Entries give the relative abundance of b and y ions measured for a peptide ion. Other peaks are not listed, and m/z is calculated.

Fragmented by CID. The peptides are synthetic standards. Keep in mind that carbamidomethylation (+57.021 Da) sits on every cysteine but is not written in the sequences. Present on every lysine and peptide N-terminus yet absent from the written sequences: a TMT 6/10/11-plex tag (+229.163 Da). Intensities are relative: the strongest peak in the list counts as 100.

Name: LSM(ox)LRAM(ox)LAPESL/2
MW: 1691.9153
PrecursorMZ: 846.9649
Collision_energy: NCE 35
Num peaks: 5
445.229 67 y(4)
624.854 67 b(9)++
737.902 100 b(11)++
781.418 67 b(12)++
1248.701 67 b(9)

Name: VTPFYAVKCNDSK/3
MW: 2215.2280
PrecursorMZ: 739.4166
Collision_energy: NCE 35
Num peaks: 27
329.239 22 b(1)
376.276 7 y(1)
430.286 25 b(2)
463.308 81 y(2)
578.335 6 y(3)
605.337 18 y(6)++
654.871 14 y(7)++
674.407 8 b(4)
682.921 31 b(8)++
690.389 16 y(8)++
692.378 7 y(4)
762.936 1 b(9)++
771.921 10 y(9)++
819.958 9 b(10)++
837.471 7 b(5)
845.455 7 y(10)++
852.408 19 y(5)
877.471 89 b(11)++
893.982 100 y(11)++
908.508 9 b(6)
920.987 6 b(12)++
944.506 47 y(12)++
1007.576 9 b(7)
1209.666 6 y(6)
1308.735 2 y(7)
1379.772 1 y(8)
1524.865 1 b(9)

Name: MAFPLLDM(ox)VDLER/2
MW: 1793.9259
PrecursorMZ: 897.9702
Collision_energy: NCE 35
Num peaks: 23
361.211 25 b(1)
417.246 53 y(3)
432.248 47 b(2)
532.273 4 y(4)
579.316 98 b(3)
631.341 2 y(5)
676.369 2 b(4)
682.350 2 y(11)++
717.869 1 y(12)++
778.376 54 y(6)
789.453 19 b(5)
902.537 9 b(6)
1006.487 6 y(8)
1017.564 100 b(7)
1119.571 3 y(9)
1164.599 3 b(8)
1216.624 88 y(10)
1263.668 5 b(9)
1363.693 24 y(11)
1378.695 35 b(10)
1434.730 22 y(12)
1491.779 4 b(11)
1620.821 10 b(12)